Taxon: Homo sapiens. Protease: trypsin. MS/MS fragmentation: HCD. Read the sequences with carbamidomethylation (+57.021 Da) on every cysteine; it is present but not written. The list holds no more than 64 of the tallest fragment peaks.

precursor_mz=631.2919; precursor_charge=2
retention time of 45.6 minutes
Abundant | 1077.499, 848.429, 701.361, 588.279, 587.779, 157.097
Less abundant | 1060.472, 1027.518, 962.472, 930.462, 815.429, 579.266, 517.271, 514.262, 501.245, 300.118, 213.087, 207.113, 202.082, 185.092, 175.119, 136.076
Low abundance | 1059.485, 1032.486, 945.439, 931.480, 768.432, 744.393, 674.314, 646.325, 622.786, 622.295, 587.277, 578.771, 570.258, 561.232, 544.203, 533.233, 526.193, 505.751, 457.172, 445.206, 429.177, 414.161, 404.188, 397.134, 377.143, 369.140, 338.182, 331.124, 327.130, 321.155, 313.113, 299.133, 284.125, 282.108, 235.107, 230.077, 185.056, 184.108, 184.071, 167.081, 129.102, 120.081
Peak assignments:
- 588.279: y4
- 1077.499: y8
- 587.779: y9^2+
- 848.429: y6
- 701.361: y5
- 157.097: a2
- 962.472: y7
- 185.092: b2
- 213.087: internal-PN(deam)
- 175.119: y1
- 202.082: internal-N(deam)N-28
- 136.076: Y immonium
- 579.266: y9-17^2+
- 300.118: b3
- 501.245: y3
- 1060.472: y8-17
- 230.077: internal-N(deam)N
- 338.182: y2
- 622.786: prec-17^2+
- 327.130: internal-PN(deam)N
- 414.161: b4
- 622.295: prec-18^2+
- 120.081: F immonium
- 377.143: internal-N(deam)NF
- 321.155: y2-17
- 674.314: b6
- 397.134: b4-17
- 1059.485: y8-18
- 544.203: b5-17
- 282.108: b3-18
- 561.232: b5
- 533.233: a5
- 578.771: y9-18^2+
- 167.081: b2-18
- 945.439: y7-17
Best candidate: SPN(deam)NFLSYYR
Certainty: highly likely
Other contenders: none in contention
PTMs: deamidation on N3 | Formula: C58H80N14O18 | Monoisotopic mass: 1260.5775 Da | Precursor mass error: -6.5 ppm | Bond coverage: 9 of 9 | Protein: G1/S-specific cyclin-D1 (CCND1, P24385) | Taxon: Homo sapiens | Neutral mass: 1260.569 Da